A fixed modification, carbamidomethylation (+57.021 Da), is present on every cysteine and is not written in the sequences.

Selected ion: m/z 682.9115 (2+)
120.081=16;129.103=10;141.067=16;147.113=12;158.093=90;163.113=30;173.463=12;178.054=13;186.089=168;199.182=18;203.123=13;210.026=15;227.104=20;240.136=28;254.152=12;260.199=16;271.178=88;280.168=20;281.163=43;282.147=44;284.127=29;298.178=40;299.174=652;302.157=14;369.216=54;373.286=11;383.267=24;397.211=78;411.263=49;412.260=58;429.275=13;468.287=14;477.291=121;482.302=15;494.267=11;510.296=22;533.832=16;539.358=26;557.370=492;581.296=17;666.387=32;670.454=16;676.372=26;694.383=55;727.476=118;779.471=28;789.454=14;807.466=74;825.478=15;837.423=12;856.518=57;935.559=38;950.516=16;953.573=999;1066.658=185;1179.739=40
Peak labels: y1 +K = 147.113; y2 +L = 260.199; y3 +L = 373.286; y5 +PS = 557.370; y6 +I = 670.454; y7 +G = 727.476; y8 +E = 856.518; y9 +P = 953.573; y9++ = 477.291; y10 +L = 1066.658; y10++ = 533.832; y11 +L = 1179.739; b2 +NA = 186.089; b3 +L = 299.174; b4 +L = 412.260; y1-H2O = 129.103; y5-H2O = 539.358; y9-H2O = 935.559; y9-H2O++ = 468.287; b3-H2O = 281.163; b3-NH3 = 282.147; a2 = 158.093; a3 = 271.178; int. PE = 227.104; int. IPS-H2O = 280.168; int. PEG = 284.127; int. IPS = 298.178; int. LPEG = 397.211; int. IPSL = 411.263; int. PEGIP = 494.267; int. PEGIPS = 581.296
Likeliest peptide: NALLPEGIPSLLK - confident, 99%
Mods: none; Formula: C63H109N15O18; Monoisotopic mass: 1363.8075 Da; Precursor mass error: +0.7 ppm; Intensity explained: 86%; Species: Homo sapiens; Observed mass: 1363.808 Da; Order taken from the database: N1-A2, P9-S10

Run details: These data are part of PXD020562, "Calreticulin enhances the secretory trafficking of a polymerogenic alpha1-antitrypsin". Taxon: Homo sapiens. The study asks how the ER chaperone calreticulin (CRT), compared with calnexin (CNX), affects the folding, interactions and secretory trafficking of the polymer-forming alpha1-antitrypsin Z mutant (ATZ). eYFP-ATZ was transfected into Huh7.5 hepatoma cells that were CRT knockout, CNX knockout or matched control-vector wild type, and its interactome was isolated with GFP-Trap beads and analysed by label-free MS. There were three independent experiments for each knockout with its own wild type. Experimental condition: strain: Huh7.5; material: hepatoma cells; treatment: transfected with eYFP-ATZ; extract: GFP-Trap pull-down of eYFP-ATZ. Digestion protease: trypsin. Fragmentation technique: HCD.